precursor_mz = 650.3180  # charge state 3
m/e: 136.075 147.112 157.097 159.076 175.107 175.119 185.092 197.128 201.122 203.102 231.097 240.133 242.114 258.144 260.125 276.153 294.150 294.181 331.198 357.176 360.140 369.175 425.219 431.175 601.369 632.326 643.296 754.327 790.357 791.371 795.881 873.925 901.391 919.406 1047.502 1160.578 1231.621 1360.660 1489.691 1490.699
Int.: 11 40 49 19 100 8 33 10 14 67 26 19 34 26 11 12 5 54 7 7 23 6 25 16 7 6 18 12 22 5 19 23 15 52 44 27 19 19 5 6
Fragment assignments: 147.112 y1 +K | 294.181 y2 +F | 425.219 y3 +M | 643.296 y5 +SM | 790.357 y6 +F | 919.406 y7 +E | 1047.502 y8 +K | 1160.578 y9 +L | 1231.621 y10 +A | 1360.660 y11 +E | 1489.691 y12 +E | 795.881 y13 2+ +T | 873.925 y15 2+ +GV | 203.102 b2 +TT | 260.125 b3 +G | 901.391 y7-H2O | 185.092 b2-H2O | 242.114 b3-H2O | 175.107 a2 | 157.097 internal-GV | 159.076 internal-TG | 201.122 internal-VT | 231.097 internal-TE | 240.133 internal-KE-H2O | 258.144 internal-KE | 360.140 internal-TEE | 431.175 internal-TEEA | 1490.699 y12 isotope
Call: TTGVTEEALKEFSMMFK
Match probability: 0.99
PTMs: none
Elemental formula: C86H137N19O28S2
Calculated mass: 1947.9322 Da
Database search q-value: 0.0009
From protein: Spectrin alpha chain, non-erythrocytic 1 (Sptan1, P16546)
Residues: 2317-2333
Organism: Mus musculus
Precursor neutral mass: 1947.932 Da
Order taken from the database: S13-M14

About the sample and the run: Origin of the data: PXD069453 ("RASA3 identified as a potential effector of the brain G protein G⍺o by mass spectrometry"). Organism: Mus musculus. Sample conditions: material: whole brain lysate immunoprecipitate; treatment: anti-Gαo IP, GDP; dose: 100 µM nucleotide; extract: gel plug in-gel tryptic digest. Proteolytic enzyme: trypsin. The experiment used Q Exactive Plus as its mass spectrometer.